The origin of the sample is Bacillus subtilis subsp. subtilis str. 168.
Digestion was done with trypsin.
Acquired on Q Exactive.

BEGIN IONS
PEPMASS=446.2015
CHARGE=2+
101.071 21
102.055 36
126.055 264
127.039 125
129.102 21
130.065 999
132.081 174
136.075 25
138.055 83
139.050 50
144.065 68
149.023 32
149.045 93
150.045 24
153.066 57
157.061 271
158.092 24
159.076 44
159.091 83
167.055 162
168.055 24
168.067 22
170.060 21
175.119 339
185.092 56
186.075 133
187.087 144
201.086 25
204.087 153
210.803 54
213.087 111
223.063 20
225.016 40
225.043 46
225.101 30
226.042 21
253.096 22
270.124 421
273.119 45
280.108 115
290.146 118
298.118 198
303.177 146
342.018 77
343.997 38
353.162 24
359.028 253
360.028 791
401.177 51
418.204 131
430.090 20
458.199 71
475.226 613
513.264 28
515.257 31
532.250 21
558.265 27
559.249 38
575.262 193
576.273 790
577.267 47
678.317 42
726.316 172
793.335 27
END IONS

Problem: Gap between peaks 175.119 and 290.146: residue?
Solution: Observed 115.027, residue mass 115.027, matched to aspartate (D).

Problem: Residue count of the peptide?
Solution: Peptide length = 7 residues.

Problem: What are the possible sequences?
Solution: EWTGQDR [secure, 99%]

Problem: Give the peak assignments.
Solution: 101.071: immonium Q, 102.055: a1, 158.092: y1-NH3, 159.091: immonium W, 175.119: y1, 273.119: y2-NH3, 290.146: y2, 298.118: b2-H2O, 401.177: y3-NH3, 418.204: y3, 458.199: y4-NH3, 475.226: y4, 558.265: y5-H2O, 559.249: y5-NH3, 576.273: y5

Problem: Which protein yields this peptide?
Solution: Surfactin synthase subunit 1 (srfAA, P27206), residues 3382 to 3388.